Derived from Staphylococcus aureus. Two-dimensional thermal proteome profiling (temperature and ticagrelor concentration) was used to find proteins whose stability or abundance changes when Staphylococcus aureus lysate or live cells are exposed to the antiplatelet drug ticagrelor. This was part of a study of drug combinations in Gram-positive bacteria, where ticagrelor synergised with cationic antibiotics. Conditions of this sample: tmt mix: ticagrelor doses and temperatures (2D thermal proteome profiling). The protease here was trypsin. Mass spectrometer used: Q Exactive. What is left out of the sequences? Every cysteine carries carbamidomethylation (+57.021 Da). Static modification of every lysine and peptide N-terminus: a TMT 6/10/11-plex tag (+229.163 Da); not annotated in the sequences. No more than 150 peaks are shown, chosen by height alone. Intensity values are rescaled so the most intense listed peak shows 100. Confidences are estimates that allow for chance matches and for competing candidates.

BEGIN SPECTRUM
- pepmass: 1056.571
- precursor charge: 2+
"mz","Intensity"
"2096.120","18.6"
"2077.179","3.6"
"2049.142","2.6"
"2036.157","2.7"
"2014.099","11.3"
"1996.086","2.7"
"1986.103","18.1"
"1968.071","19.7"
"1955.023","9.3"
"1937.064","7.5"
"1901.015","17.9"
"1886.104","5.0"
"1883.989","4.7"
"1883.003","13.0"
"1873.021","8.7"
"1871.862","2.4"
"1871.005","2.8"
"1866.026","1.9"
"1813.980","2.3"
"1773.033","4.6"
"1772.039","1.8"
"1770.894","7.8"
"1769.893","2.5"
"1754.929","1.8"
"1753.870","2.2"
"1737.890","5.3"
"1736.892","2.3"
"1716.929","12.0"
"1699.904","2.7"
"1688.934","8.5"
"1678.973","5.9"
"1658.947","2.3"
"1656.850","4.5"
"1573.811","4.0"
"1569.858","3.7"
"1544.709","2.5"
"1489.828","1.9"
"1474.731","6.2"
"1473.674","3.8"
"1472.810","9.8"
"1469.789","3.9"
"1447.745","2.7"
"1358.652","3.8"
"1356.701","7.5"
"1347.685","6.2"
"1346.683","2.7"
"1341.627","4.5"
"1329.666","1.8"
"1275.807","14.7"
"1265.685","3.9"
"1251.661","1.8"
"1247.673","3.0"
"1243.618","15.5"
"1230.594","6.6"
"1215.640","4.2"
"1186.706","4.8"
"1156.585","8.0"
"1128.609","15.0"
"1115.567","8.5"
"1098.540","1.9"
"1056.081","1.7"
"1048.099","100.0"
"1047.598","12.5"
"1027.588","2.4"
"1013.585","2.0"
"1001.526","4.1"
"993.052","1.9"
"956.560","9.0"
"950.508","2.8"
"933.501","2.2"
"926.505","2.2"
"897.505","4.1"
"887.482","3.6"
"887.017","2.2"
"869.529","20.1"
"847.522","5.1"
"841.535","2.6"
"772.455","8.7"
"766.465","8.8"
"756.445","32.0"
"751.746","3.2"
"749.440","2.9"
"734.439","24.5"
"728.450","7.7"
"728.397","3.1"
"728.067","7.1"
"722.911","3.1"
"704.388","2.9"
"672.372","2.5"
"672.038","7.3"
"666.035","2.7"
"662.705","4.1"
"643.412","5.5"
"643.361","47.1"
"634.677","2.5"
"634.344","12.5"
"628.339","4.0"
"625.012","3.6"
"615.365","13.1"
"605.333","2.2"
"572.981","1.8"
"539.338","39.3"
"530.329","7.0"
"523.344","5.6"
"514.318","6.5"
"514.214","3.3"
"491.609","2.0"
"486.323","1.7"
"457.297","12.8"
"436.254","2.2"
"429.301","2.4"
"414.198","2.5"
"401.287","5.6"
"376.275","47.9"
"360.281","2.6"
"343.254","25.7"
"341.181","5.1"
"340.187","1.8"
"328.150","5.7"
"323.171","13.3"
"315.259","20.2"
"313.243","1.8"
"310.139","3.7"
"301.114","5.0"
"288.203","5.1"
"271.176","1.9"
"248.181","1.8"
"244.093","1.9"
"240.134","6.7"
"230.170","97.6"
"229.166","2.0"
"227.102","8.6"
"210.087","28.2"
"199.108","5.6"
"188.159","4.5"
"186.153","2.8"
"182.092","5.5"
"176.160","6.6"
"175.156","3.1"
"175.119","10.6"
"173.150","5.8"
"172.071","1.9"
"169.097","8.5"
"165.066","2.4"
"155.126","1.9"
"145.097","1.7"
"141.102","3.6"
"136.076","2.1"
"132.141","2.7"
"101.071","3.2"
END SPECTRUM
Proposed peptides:
  INGEIISGDSMQVYK	confident, 99%
Mods: only the fixed ones
Calculated monoisotopic mass: 2111.1338 Da
Cleavages seen: 14 of 14
Protein's organism: Staphylococcus aureus
Observed mass: 2111.127 Da
Peak identities:
230.170  whole tag
376.275  y1
643.361  b4
539.338  y2
756.445  b5
343.254  b1
315.259  a1
869.529  b6
1243.618  y9
1128.609  b9
615.365  a4
457.297  b2
956.560  b7
766.465  y4
1156.585  y8
728.450  a5
1356.701  y10
514.318  b3
1474.731  b12
301.114  int(NGE)
1215.640  b10
897.505  y5
1573.811  b13
1469.789  y11
101.071  imm Q
749.440  y4-NH3
1346.683  b11
841.535  a6
414.198  int(NGEI)
1769.893  y14
429.301  a2
136.076  imm Y
1013.585  b8
1329.666  b11-NH3
486.323  a3